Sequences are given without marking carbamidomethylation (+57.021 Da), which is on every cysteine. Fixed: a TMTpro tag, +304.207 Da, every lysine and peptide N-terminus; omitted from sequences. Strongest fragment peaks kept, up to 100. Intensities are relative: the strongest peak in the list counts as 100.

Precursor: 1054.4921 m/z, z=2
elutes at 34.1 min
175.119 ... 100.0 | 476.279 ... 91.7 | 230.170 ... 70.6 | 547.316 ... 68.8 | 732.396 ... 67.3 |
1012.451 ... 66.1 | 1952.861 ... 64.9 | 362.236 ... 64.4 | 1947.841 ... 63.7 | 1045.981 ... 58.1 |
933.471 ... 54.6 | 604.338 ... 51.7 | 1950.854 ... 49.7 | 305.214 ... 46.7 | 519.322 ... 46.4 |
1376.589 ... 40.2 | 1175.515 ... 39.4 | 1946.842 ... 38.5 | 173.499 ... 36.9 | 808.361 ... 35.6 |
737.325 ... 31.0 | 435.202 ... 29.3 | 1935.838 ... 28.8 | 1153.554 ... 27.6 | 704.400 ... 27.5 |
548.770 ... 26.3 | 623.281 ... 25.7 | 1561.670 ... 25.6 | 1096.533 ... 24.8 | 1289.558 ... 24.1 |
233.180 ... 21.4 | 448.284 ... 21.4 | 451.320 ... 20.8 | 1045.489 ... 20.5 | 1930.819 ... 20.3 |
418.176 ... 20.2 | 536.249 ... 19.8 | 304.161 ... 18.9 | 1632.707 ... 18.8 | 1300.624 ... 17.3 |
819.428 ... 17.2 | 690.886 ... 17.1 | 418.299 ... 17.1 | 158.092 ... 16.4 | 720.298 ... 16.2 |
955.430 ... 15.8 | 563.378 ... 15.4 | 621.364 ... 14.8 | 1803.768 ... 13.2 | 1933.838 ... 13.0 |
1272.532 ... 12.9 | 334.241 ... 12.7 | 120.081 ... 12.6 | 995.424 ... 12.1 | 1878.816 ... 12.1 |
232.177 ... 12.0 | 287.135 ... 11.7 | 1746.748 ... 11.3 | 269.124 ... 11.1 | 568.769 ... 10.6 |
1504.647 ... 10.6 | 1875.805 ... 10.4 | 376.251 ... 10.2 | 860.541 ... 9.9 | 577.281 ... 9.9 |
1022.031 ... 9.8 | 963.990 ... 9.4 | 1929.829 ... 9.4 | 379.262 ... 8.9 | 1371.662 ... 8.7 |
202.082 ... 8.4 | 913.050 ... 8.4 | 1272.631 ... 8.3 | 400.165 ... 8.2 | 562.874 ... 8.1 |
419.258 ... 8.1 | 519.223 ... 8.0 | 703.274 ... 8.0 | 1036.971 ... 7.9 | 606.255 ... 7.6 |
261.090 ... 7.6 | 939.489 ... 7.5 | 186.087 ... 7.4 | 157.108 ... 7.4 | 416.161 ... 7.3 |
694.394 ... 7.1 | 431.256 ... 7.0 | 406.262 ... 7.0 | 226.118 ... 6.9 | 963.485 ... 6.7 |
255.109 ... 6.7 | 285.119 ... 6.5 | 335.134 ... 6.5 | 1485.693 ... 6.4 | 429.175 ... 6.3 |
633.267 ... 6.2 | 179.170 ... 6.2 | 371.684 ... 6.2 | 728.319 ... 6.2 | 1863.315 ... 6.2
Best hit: GNAGQSNYGFANSTMER - confident, 99%
PTMs: only the fixed ones; Elemental formula: C81[13C]7H135N25[15N]2O31S; Calculated mass: 2106.9714 Da; Intensity explained: 64%; Bonds covered: 16 of 16; Taxon: Rattus norvegicus; Order not shown by the fragments: none
Ion assignments:
y1: 175.12
y2: 304.16
y3: 435.20
y4: 536.25
y5: 623.28
y6: 737.33
y7: 808.36
y8: 955.43
y9: 1012.45
y10: 1175.52
y11: 1289.56
y12: 1376.59
y13: 1504.65
y14: 1561.67
y15: 1632.71
y16: 1746.75
b1: 362.24
b2: 476.28
b3: 547.32
b4: 604.34
b5: 732.40
b6: 819.43
b7: 933.47
b8: 1096.53
b9: 1153.55
b10: 1300.62
b11: 1371.66
b12: 1485.69
y1-H2O: 157.11
y1-NH3: 158.09
y2-NH3: 287.14
y3-NH3: 418.18
y4-NH3: 519.22
y5-NH3: 606.26
y6-NH3: 720.30
y9-NH3: 995.42
y11-NH3: 1272.53
a1: 334.24
a2: 448.28
a3: 519.32
a5: 704.40
a10: 1272.63
prec-H2O^2: 1045.49
prec-NH3^2: 1045.98
internal NA: 186.09
internal SN: 202.08
internal ME: 261.09
internal NYG: 335.13
F immonium: 120.08
cleaved tag: 305.21

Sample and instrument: The sample material stems from Rattus norvegicus. Protease: trypsin. Measured on Orbitrap Fusion (HCD).